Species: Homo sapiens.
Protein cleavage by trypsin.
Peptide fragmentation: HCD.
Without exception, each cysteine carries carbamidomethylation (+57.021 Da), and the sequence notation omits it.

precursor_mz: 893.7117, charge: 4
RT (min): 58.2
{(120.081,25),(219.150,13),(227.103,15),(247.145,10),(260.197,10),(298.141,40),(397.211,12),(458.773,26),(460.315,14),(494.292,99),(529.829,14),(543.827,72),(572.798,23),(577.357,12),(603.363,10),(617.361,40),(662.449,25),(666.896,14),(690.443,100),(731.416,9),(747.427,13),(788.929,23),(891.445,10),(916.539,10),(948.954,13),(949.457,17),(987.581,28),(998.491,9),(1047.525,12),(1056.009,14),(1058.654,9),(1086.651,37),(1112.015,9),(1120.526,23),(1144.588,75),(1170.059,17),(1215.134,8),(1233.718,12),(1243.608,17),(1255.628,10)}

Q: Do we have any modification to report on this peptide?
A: Yes, the peptide is modified: oxidation on M19.

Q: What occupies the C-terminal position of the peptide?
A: Lysine (K)

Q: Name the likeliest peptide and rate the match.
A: RLHLGIPEAVFVEDVDSFM(ox)KQPGNETADTVLK (near certain)

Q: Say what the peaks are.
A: 260.197 y2; 460.315 y4; 747.427 y7; 1047.525 y10; 1144.588 y11; 572.798 y11^2; 891.445 y16^2; 948.954 y17^2; 998.491 y18^2; 1056.009 y19^2; 1120.526 y20^2; 1170.059 y21^2; 577.357 b5; 690.443 b6; 916.539 b8; 458.773 b8^2; 987.581 b9; 494.292 b9^2; 1086.651 b10; 543.827 b10^2; 1233.718 b11; 617.361 b11^2; 666.896 b12^2; 731.416 b13^2; 788.929 b14^2; 1255.628 y12-NH3; 1112.015 y20-NH3^2; 662.449 a6; 1058.654 a10; 219.150 int. VF-CO; 227.103 int. PE; 247.145 int. VF; 298.141 int. PEA; 397.211 int. GIPE; 120.081 immonium F; 949.457 y17^2 13C

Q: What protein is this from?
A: Prefoldin subunit 3 (VBP1, P61758), residues 20 to 51.

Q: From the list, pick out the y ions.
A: y2, y4, y7, y10, y11, y16, y17, y18, y19, y20 and y21.

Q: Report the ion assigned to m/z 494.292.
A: What appears at m/z 494.292 is b9^2, namely the first 9 residues (RLHLGIPEA), charge 2+.